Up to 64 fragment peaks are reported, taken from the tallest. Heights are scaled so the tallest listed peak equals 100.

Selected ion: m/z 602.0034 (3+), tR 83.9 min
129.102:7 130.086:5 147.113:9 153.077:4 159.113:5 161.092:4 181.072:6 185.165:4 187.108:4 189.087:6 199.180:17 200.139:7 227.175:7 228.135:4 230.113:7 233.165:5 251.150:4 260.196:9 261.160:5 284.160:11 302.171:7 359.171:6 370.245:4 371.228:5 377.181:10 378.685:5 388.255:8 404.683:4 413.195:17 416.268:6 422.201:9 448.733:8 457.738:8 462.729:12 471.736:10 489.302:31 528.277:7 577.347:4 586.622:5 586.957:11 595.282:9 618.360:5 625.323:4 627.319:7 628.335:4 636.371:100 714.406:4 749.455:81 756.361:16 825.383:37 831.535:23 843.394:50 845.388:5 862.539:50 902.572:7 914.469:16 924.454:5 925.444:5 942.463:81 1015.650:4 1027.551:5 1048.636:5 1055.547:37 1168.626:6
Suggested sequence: NLRNEESVLLFTQIK (confidence 0.99)
Chemical formula: C80H134N22O25 | Monoisotopic mass: 1802.9890 Da | Error: -0.4 ppm | Species: Homo sapiens | Observed mass: 1802.988 Da | Order not shown by the fragments: N1-L2, R3-E5
What each peak is:
129.102 7 y(1)-H2O+
130.086 5 y(1)-NH3+
147.113 9 y(1)+
153.077 4 none
159.113 5 int(SV-CO)
161.092 4 none
181.072 6 none
185.165 4 none
187.108 4 int(SV)
189.087 6 none
199.180 17 int(LL-CO)
200.139 7 a(2)+
227.175 7 int(LL)
228.135 4 b(2)+
230.113 7 int(TQ)
233.165 5 int(LF-CO)
251.150 4 none
260.196 9 y(2)+
261.160 5 int(LF)
284.160 11 none
302.171 7 none
359.171 6 int(FTQ-H2O)
370.245 4 y(3)-H2O+
371.228 5 y(3)-NH3+
377.181 10 int(FTQ)
378.685 5 b(6)++
388.255 8 y(3)+
404.683 4 none
413.195 17 b(7)-H2O++
416.268 6 none
422.201 9 b(7)++
448.733 8 none
457.738 8 none
462.729 12 b(8)-H2O++
471.736 10 b(8)++
489.302 31 y(4)+
528.277 7 b(9)++
577.347 4 none
586.622 5 none
586.957 11 none
595.282 9 none
618.360 5 y(5)-H2O+
625.323 4 none
627.319 7 b(5)+
628.335 4 none
636.371 100 y(5)+
714.406 4 none
749.455 81 y(6)+
756.361 16 b(6)+
825.383 37 b(7)-H2O+
831.535 23 none
843.394 50 b(7)+
845.388 5 none
862.539 50 y(7)+
902.572 7 none
914.469 16 a(8)+
924.454 5 b(8)-H2O+
925.444 5 b(8)-NH3+
942.463 81 b(8)+
1015.650 4 none
1027.551 5 a(9)+
1048.636 5 y(9)+
1055.547 37 b(9)+
1168.626 6 b(10)+

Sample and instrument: The specimen is from Homo sapiens. Conditions of this sample: strain: U2OS; treatment: hydroxyurea; time: 24 h; extract: His10-SUMO-2 conjugate purification (denaturing). Digestion of the proteins employed trypsin. Peptides were fragmented with HCD.